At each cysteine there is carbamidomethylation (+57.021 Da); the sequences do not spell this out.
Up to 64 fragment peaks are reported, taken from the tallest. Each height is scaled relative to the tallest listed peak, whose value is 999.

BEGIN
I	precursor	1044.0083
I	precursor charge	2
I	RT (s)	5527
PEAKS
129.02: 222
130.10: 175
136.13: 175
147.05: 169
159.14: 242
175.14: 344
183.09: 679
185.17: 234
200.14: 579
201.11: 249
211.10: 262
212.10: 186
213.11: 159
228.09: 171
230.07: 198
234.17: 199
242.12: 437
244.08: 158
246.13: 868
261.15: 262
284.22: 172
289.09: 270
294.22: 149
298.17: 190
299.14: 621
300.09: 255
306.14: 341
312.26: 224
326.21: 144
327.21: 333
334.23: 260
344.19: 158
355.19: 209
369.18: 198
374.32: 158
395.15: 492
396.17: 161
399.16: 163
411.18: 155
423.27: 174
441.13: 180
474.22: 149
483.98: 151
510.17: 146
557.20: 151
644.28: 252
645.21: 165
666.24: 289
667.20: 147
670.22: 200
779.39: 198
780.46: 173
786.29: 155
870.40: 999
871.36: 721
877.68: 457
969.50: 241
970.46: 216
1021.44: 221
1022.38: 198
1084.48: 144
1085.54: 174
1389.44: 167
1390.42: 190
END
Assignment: WFPLTENDDVPEGLLDAR
Conf.: firm, 99%
Modified residues: none
Theoretical neutral mass: 2086.0007 Da
Share of listed intensity explained: 30%
Bond coverage: 8 of 17
Neutral mass: 2086.002 Da
Fragment assignments: {"y1": 175.14, "y2-H2O": 228.09, "y2": 246.13, "a2": 306.14, "b2": 334.23, "y3-NH3": 344.19, "y4": 474.22, "y6": 644.28, "y8": 870.40, "y8 isotope": 871.36, "y16(2+)": 877.68, "y9": 969.50, "y10": 1084.48}

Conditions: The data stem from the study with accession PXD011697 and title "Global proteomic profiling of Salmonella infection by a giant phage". Derived from Salmonella phage SPN3US. Experimental condition: material: cells; medium: M9CA medium with glucose. Enzyme: trypsin. Acquisition was done on Orbitrap Fusion Lumos. MS2 resolution: low (0.5 m/z tolerance).